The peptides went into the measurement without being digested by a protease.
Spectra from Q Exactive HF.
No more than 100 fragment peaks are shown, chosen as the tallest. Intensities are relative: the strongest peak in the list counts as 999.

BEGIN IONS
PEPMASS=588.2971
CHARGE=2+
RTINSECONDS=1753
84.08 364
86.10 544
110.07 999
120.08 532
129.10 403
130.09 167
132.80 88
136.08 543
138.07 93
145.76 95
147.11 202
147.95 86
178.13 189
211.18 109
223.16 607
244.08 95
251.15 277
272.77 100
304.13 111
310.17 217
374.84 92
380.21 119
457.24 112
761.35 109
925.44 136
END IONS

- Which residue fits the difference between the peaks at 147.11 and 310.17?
  Here the gap is 163.06, a match for tyrosine (Y) with its residue mass of 163.06.

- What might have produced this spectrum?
  #1 HIFSSFFYK (firm, 99%)

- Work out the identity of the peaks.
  {"imm(K-NH3)": 84.08, "imm(L/I)": 86.10, "imm(H)": 110.07, "imm(F)": 120.08, "y1-H2O": 129.10, "y1-NH3": 130.09, "imm(Y)": 136.08, "y1": 147.11, "a2": 223.16, "b2": 251.15, "y2": 310.17, "b3-H2O": 380.21, "y6-NH3": 761.35, "y7": 925.44}

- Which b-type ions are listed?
  b2.

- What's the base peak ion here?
  m/z 110.07 = imm(H); the immonium ion of histidine.